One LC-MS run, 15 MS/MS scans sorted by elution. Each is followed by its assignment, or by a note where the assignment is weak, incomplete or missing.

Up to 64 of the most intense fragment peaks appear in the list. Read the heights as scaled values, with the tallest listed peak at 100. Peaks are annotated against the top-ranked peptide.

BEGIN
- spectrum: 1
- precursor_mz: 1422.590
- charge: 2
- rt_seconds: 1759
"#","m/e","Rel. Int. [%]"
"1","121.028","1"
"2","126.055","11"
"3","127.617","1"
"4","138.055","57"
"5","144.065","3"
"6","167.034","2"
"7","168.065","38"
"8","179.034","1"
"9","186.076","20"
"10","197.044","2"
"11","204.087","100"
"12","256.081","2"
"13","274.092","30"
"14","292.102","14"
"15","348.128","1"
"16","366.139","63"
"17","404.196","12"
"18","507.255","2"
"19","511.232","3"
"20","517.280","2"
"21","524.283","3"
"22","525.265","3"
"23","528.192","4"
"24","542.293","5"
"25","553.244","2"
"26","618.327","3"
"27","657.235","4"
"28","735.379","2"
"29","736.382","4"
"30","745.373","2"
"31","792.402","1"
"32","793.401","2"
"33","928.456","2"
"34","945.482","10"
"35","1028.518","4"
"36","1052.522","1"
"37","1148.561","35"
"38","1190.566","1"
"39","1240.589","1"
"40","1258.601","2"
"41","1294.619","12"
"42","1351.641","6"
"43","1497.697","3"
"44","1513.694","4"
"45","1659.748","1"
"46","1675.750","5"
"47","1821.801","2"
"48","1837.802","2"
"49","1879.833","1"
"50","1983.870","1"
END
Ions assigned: 404.196 y(3), 517.280 y(4), 618.327 y(5), 542.293 b(6), 524.283 b(6)-H2O, 525.265 b(6)-NH3, 138.055 HexNAc fragment oxonium, 144.065 HexNAc fragment oxonium, 168.065 HexNAc-2H2O oxonium, 186.076 HexNAc-H2O oxonium, 204.087 HexNAc oxonium, 274.092 NeuAc-H2O oxonium, 292.102 NeuAc oxonium, 366.139 HexHexNAc oxonium, 528.192 Hex2HexNAc oxonium, 657.235 HexHexNAcNeuAc oxonium, 945.482 Y0, 1148.561 Y1, 1294.619 Y1+Fuc, 1351.641 Y2, 1497.697 Y2+Fuc, 1513.694 Y3, 1675.750 Y4, 1837.802 Y5
Candidates, best first:
1. GGN(HexNAc4Hex4Fuc1NeuAc1)VTLPC(cam)K picked at isotope +1: 90%
Elemental formula: C112H187N17O65S; Calculated monoisotopic mass: 2842.1571 Da; Matched intensity: 88%; Order not fixed by the main ion series: G1-V4, P7-K9

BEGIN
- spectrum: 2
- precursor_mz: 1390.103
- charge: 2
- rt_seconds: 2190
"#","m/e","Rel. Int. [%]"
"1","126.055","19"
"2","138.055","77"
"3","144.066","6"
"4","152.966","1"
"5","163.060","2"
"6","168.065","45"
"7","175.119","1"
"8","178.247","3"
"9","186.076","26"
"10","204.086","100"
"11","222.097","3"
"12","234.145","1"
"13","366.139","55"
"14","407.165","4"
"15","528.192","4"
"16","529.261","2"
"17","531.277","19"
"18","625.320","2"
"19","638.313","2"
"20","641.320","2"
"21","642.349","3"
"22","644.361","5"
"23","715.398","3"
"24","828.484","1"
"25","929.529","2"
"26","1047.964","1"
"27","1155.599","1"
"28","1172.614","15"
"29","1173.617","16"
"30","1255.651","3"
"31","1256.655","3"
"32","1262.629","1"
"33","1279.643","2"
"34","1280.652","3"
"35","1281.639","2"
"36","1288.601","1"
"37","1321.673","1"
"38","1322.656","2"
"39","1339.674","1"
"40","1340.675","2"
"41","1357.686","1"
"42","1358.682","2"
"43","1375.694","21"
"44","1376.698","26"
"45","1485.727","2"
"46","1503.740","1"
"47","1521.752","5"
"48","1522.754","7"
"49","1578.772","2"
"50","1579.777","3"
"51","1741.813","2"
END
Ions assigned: 234.145 y(2), 531.277 y(5), 644.361 y(6), 715.398 y(7), 828.484 y(8), 929.529 y(9), 529.261 b(5), 642.349 b(6), 625.320 b(6)-NH3, 138.055 HexNAc fragment oxonium, 144.066 HexNAc fragment oxonium, 168.065 HexNAc-2H2O oxonium, 186.076 HexNAc-H2O oxonium, 204.086 HexNAc oxonium, 366.139 HexHexNAc oxonium, 528.192 Hex2HexNAc oxonium, 1172.614 Y0, 1375.694 Y1, 1521.752 Y1+Fuc, 1578.772 Y2, 1173.617 Y0 M+1, 1376.698 Y1 M+1, 1522.754 Y1+Fuc M+1, 1579.777 Y2 M+1
Candidates, best first:
1. N(HexNAc4Hex4Fuc1)ETLALPAESK: 90%
Elemental formula: C112H187N17O63; Calculated monoisotopic mass: 2778.1952 Da; Matched intensity: 87%; Order not fixed by the main ion series: N1-E2, P7-E9, S10-K11

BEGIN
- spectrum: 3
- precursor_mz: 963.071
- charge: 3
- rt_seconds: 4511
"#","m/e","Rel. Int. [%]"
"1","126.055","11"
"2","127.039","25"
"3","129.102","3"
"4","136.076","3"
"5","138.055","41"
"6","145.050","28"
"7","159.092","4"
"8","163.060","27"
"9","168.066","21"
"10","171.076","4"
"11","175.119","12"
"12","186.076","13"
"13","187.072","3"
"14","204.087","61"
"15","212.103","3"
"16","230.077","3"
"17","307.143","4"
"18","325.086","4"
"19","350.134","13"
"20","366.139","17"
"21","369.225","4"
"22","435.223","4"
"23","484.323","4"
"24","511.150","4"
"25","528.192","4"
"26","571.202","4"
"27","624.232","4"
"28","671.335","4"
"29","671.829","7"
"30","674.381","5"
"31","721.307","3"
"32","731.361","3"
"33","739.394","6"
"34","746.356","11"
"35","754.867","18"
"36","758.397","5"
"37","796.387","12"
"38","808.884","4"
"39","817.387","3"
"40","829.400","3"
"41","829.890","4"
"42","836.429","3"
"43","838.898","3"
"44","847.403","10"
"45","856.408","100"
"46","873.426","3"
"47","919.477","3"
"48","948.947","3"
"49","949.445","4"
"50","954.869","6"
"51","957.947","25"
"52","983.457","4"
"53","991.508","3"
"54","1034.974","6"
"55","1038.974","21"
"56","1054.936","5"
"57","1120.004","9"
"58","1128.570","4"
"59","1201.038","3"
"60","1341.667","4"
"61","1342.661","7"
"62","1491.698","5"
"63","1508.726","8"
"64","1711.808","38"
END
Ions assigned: 175.119 y(1), 674.381 y(6), 721.307 b(5), 138.055 HexNAc fragment oxonium, 168.066 HexNAc-2H2O oxonium, 186.076 HexNAc-H2O oxonium, 204.087 HexNAc oxonium, 366.139 HexHexNAc oxonium, 528.192 Hex2HexNAc oxonium, 754.867 Y0²⁺, 856.408 Y1²⁺, 957.947 Y2²⁺, 1038.974 Y3²⁺, 1120.004 Y4²⁺, 1201.038 Y5²⁺, 1508.726 Y0, 1711.808 Y1, 136.076 imm(Y), 159.092 imm(W)
Candidates, best first:
1. YSWFHN(HexNAc2Hex6)GTLLDR: 90%
Elemental formula: C122H183N21O59; Calculated monoisotopic mass: 2886.1965 Da; Matched intensity: 59%; Order not fixed by the main ion series: Y1-H5, G7-D11

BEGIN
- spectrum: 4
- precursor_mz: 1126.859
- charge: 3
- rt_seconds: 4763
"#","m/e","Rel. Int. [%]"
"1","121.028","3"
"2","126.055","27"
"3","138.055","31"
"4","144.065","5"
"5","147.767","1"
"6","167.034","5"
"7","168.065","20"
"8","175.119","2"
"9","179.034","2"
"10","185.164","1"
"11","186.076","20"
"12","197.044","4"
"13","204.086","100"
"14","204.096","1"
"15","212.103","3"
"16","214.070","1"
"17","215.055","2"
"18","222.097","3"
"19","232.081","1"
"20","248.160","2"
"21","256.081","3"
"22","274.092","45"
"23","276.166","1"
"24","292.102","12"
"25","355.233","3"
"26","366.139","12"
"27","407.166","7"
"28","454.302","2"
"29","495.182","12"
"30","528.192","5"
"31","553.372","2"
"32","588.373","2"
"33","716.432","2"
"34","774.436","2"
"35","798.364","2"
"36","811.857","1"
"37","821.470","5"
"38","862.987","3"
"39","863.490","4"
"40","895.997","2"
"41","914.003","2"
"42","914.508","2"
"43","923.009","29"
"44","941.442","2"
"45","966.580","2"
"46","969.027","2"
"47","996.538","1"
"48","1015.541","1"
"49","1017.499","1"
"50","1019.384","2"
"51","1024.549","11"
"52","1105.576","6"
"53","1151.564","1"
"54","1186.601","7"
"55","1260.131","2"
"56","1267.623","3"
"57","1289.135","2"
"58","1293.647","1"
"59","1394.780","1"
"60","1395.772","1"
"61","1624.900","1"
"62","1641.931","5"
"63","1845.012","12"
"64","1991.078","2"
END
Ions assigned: 248.160 y(2), 355.233 b(3), 454.302 b(4), 553.372 b(5), 716.432 b(6), 966.580 b(8), 1394.780 b(12), 138.055 HexNAc fragment oxonium, 144.065 HexNAc fragment oxonium, 168.065 HexNAc-2H2O oxonium, 186.076 HexNAc-H2O oxonium, 204.086 HexNAc oxonium, 274.092 NeuAc-H2O oxonium, 292.102 NeuAc oxonium, 366.139 HexHexNAc oxonium, 528.192 Hex2HexNAc oxonium, 821.470 Y0²⁺, 923.009 Y1²⁺, 1024.549 Y2²⁺, 1105.576 Y3²⁺, 1186.601 Y4²⁺, 1267.623 Y5²⁺, 1641.931 Y0, 1845.012 Y1, 1991.078 Y1+Fuc, 1395.772 b(12) M+1
Candidates, best first:
1. LLQVVYLHSNN(HexNAc4Hex3Fuc1NeuAc1)ITK picked at isotope +1: 90%
Elemental formula: C142H233N25O68; Calculated monoisotopic mass: 3376.5543 Da; Matched intensity: 75%; Order not fixed by the main ion series: L1-Q3, L7-H8, S9-I12, T13-K14

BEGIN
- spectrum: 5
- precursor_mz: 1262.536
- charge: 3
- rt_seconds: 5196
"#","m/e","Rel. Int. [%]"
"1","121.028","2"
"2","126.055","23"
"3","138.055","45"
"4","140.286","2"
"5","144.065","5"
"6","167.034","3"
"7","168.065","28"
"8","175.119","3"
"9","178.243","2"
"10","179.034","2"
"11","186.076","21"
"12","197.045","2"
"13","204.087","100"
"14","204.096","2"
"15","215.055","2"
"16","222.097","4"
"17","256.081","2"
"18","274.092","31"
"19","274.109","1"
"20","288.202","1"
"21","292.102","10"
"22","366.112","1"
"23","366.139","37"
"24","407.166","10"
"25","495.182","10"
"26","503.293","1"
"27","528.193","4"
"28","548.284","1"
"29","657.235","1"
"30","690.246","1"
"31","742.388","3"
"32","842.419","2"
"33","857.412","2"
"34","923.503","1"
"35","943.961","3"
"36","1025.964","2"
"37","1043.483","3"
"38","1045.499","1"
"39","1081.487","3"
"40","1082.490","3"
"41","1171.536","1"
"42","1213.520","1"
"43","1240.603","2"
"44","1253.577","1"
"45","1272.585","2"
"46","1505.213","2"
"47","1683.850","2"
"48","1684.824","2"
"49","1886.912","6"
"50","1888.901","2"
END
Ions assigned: 175.119 y(1), 288.202 y(2), 742.388 y(5), 857.412 y(6), 1043.483 y(8), 1171.536 y(9), 1272.585 y(10), 138.055 HexNAc fragment oxonium, 144.065 HexNAc fragment oxonium, 168.065 HexNAc-2H2O oxonium, 186.076 HexNAc-H2O oxonium, 204.087 HexNAc oxonium, 366.139 HexHexNAc oxonium, 528.193 Hex2HexNAc oxonium, 842.419 Y0²⁺, 943.961 Y1²⁺, 1045.499 Y2²⁺, 1886.912 Y1
Candidates, best first:
1. LANLTQGEDQYYLR, glycosylated (about 2102 Da of glycan, composition uncertain): 90%

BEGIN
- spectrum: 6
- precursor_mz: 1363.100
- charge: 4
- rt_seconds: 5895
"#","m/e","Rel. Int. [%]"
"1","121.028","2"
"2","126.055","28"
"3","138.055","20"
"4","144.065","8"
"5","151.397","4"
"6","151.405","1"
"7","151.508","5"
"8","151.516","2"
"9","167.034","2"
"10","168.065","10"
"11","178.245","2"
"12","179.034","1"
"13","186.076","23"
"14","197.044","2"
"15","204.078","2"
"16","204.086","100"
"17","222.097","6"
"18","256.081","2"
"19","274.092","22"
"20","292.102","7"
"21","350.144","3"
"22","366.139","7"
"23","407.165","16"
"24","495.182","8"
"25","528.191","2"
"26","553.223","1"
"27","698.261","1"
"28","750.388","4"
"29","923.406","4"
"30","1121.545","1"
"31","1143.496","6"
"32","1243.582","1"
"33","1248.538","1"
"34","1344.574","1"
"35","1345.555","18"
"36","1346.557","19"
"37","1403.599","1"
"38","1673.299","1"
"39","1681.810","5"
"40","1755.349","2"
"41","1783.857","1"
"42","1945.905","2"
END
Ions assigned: -
Candidates, best first: unidentified

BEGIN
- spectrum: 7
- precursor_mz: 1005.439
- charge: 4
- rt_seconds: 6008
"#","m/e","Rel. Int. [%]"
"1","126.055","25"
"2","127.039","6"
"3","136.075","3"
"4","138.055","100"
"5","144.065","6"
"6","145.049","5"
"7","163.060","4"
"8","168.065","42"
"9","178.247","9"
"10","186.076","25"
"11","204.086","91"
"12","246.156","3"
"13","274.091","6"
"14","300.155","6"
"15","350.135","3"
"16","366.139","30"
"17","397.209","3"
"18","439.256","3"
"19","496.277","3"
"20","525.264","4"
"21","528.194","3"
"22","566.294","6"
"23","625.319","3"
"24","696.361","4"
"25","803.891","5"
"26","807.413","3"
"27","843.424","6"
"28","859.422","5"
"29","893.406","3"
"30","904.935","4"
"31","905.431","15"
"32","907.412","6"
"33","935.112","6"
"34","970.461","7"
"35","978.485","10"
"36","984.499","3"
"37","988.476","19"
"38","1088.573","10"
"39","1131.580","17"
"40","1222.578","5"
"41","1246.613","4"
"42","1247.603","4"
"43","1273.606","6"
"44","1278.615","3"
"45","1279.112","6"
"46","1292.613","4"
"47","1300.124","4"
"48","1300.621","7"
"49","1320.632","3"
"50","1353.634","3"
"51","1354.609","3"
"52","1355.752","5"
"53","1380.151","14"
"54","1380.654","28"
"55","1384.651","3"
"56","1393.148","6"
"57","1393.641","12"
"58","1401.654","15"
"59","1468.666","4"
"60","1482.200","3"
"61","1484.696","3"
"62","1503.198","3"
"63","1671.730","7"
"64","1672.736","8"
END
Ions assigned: -
Candidates, best first: no reliable match

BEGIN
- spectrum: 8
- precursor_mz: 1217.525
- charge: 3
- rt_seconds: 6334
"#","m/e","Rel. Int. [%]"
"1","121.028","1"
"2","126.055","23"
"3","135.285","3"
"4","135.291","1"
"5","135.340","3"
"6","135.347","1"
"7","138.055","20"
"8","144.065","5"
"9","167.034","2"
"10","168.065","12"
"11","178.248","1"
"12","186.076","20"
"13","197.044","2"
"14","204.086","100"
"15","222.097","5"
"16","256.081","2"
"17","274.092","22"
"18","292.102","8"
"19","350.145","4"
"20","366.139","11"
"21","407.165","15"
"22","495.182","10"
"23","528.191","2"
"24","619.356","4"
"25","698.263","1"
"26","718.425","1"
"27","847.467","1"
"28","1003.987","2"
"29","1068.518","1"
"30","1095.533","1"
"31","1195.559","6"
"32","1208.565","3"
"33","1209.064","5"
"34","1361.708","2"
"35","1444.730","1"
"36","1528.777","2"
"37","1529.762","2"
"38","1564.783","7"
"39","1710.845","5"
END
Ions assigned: 619.356 y(5), 718.425 y(6), 847.467 y(7), 1068.518 b(10)-H2O, 138.055 HexNAc fragment oxonium, 144.065 HexNAc fragment oxonium, 168.065 HexNAc-2H2O oxonium, 186.076 HexNAc-H2O oxonium, 204.086 HexNAc oxonium, 274.092 NeuAc-H2O oxonium, 292.102 NeuAc oxonium, 366.139 HexHexNAc oxonium, 528.191 Hex2HexNAc oxonium, 1361.708 Y0, 1564.783 Y1, 1710.845 Y1+Fuc
Candidates, best first:
1. NASEIEVPFVTR plus an N-glycan near 2288 Da; its composition is open, taking the precursor as the M+1 isotope peak: 90%

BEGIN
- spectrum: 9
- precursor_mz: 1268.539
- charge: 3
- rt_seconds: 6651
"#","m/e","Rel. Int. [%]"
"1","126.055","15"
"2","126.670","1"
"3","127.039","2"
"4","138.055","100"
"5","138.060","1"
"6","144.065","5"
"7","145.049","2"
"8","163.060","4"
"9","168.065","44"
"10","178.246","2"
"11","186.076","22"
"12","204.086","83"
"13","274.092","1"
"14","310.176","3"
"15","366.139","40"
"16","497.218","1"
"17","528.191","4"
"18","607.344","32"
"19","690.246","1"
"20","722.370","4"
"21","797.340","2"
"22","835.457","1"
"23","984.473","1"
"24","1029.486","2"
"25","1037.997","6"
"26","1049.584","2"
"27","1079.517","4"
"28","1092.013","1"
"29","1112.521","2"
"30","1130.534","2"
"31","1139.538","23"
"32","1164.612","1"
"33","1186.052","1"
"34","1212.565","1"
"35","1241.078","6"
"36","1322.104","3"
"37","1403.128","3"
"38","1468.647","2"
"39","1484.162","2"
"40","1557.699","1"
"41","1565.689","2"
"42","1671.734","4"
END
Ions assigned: 310.176 y(2), 607.344 y(5), 722.370 y(6), 835.457 y(7), 1049.584 y(9), 1164.612 y(10), 497.218 b(3), 797.340 b(5), 1468.647 b(11), 1565.689 b(12), 138.055 HexNAc fragment oxonium, 144.065 HexNAc fragment oxonium, 168.065 HexNAc-2H2O oxonium, 186.076 HexNAc-H2O oxonium, 204.086 HexNAc oxonium, 366.139 HexHexNAc oxonium, 528.191 Hex2HexNAc oxonium, 1037.997 Y0²⁺, 1139.538 Y1²⁺, 1212.565 Y1+Fuc²⁺, 1241.078 Y2²⁺, 1322.104 Y3²⁺, 1403.128 Y4²⁺, 1484.162 Y5²⁺
Candidates, best first:
1. YFWYHN(HexNAc3Hex6Fuc1)DTLLDPSLYK picked at isotope +1: 90%
Elemental formula: C167H244N24O76; Calculated monoisotopic mass: 3801.5966 Da; Matched intensity: 89%; Order not fixed by the main ion series: Y1-W3, Y4-H5, T8-L9, S13-L14, Y15-K16

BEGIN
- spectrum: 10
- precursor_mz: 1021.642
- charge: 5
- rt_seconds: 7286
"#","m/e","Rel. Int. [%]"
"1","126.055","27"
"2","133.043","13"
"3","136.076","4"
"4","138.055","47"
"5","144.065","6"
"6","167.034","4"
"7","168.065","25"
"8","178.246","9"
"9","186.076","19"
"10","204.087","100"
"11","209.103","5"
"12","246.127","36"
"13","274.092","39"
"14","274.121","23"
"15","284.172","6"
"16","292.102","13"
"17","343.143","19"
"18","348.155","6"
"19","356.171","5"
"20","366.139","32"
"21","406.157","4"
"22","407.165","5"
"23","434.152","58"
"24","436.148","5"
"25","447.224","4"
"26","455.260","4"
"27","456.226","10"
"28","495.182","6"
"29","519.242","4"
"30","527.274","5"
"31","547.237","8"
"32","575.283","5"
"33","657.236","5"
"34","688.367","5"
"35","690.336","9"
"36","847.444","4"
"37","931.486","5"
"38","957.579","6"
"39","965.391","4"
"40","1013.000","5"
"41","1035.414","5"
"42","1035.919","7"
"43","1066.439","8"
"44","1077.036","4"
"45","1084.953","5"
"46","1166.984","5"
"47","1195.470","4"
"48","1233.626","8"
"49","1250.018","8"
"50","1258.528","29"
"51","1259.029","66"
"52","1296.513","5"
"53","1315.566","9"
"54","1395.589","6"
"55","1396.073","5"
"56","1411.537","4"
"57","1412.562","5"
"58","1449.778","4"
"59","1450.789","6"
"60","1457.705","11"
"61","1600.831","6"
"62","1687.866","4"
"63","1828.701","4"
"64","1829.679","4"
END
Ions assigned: -
Candidates, best first: not identified

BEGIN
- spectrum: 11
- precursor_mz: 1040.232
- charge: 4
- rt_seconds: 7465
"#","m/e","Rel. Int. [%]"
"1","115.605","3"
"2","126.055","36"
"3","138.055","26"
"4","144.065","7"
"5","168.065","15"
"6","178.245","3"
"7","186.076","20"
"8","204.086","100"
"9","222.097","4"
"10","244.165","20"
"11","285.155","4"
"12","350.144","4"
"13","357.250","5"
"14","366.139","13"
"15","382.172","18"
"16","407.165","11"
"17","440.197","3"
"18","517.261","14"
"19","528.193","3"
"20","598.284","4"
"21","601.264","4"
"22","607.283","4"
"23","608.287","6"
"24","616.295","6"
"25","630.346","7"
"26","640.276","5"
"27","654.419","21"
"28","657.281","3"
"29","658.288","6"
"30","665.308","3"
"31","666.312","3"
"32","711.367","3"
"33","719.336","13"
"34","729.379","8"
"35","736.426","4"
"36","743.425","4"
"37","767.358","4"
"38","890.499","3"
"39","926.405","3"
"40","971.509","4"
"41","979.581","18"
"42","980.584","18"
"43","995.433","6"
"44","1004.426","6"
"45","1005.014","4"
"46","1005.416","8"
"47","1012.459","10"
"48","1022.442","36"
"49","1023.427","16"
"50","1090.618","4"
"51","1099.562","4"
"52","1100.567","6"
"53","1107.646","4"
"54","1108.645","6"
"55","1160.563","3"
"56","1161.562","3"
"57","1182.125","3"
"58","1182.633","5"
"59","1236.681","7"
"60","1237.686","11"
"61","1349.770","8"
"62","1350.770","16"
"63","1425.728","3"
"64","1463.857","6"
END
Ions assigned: -
Candidates, best first: not identified

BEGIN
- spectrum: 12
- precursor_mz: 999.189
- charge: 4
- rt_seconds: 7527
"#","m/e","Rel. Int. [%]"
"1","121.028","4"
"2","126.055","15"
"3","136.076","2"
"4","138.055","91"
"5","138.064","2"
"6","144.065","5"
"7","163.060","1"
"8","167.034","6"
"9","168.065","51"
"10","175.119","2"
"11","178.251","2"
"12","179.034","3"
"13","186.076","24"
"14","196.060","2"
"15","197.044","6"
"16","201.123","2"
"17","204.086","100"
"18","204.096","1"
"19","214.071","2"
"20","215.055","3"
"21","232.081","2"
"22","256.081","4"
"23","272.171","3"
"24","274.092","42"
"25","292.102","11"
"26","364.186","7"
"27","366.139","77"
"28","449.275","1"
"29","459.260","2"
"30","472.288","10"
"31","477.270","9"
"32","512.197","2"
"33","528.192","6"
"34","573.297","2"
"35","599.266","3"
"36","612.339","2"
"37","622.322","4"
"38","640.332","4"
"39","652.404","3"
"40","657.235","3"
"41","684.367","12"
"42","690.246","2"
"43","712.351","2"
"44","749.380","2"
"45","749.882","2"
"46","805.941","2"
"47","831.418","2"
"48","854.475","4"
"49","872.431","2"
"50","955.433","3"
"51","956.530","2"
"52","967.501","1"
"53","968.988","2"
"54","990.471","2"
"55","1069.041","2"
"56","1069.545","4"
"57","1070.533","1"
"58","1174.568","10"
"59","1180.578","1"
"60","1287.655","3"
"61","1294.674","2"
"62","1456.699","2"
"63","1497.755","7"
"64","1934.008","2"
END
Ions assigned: 175.119 y(1), 472.288 y(4), 684.367 y(6), 854.475 y(8), 1294.674 y(12), 201.123 b(2), 364.186 b(3), 477.270 b(4), 640.332 b(5), 459.260 b(4)-H2O, 622.322 b(5)-H2O, 449.275 a(4), 612.339 a(5), 138.055 HexNAc fragment oxonium, 144.065 HexNAc fragment oxonium, 168.065 HexNAc-2H2O oxonium, 186.076 HexNAc-H2O oxonium, 204.086 HexNAc oxonium, 274.092 NeuAc-H2O oxonium, 292.102 NeuAc oxonium, 366.139 HexHexNAc oxonium, 512.197 HexHexNAcFuc oxonium, 528.192 Hex2HexNAc oxonium, 657.235 HexHexNAcNeuAc oxonium, 967.501 Y0²⁺, 1069.041 Y1²⁺, 1934.008 Y0, 136.076 imm(Y), 1069.545 Y1²⁺ M+1
Candidates, best first:
1. TVYLYPN(HexNAc4Hex5Fuc1NeuAc1)QTGLPDPLSR: 90%
Elemental formula: C167H265N27O84; Calculated monoisotopic mass: 3992.7295 Da; Matched intensity: 81%; Order not fixed by the main ion series: T1-V2, P6-T9, G10-L11, P12-D13, P14-S16

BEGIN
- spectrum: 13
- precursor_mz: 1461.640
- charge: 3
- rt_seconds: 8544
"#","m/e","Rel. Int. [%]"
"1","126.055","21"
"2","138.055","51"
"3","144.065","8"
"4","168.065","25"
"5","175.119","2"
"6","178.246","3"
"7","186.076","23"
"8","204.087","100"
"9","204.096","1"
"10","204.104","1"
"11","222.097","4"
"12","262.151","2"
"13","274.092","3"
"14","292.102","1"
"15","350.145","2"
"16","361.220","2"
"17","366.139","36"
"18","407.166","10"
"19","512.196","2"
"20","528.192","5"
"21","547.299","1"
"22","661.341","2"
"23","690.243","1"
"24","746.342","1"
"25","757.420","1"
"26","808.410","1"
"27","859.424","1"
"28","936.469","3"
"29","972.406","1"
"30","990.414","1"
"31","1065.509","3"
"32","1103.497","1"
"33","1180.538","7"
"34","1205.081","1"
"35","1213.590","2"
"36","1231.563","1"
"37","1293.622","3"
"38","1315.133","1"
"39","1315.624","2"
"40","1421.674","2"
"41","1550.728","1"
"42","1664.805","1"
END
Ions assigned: -
Candidates, best first: none found

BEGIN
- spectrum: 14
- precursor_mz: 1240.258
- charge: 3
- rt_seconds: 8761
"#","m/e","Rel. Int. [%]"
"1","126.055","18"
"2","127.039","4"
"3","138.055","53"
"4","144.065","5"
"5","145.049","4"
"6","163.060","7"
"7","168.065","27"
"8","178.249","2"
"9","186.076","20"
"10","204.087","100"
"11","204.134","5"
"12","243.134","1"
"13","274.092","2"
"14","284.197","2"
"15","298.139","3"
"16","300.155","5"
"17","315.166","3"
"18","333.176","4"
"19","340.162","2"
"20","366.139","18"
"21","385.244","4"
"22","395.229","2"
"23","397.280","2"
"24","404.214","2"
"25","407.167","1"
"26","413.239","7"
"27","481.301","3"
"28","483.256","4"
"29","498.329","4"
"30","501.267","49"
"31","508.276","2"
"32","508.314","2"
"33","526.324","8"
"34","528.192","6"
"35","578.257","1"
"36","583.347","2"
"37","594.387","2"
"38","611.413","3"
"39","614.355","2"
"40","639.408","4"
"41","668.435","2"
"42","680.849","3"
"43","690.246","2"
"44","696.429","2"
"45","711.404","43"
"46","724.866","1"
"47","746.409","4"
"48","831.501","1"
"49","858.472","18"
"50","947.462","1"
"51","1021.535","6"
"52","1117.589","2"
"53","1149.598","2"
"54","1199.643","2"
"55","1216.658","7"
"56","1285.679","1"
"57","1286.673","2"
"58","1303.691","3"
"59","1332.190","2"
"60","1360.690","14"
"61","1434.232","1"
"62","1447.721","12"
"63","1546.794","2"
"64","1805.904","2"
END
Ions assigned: -
Candidates, best first: unidentified

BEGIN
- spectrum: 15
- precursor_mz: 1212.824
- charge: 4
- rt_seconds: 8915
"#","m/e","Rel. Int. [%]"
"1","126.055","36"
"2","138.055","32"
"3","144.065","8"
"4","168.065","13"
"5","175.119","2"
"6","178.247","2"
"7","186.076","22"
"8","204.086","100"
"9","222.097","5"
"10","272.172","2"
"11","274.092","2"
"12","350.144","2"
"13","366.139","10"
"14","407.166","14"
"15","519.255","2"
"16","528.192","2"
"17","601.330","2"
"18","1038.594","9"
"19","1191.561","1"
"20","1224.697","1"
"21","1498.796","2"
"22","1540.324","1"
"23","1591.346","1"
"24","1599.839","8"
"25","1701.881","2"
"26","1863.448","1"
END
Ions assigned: -
Candidates, best first: none found

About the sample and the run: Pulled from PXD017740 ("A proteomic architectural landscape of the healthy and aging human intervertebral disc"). The sample was taken from Homo sapiens. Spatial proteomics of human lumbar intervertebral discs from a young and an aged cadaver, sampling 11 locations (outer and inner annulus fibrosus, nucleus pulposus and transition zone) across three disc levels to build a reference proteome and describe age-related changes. Pulverised disc tissue extracted with 4M GuHCl, ethanol precipitated, reduced/alkylated, trypsin/LysC digested, high-pH reversed-phase fractionated into 4 fractions; nanoLC C18 50 cm, Orbitrap Fusion Lumos, positive DDA, HCD, label-free MaxQuant LFQ. Recorded for this sample: material: intervertebral disc; extract: 4M guanidine hydrochloride extract, tryptic peptides; fraction: high pH reversed-phase fraction 2. Proteins were subjected to digestion with trypsin. MS2 spectra: HCD, acquired on Orbitrap Fusion Lumos.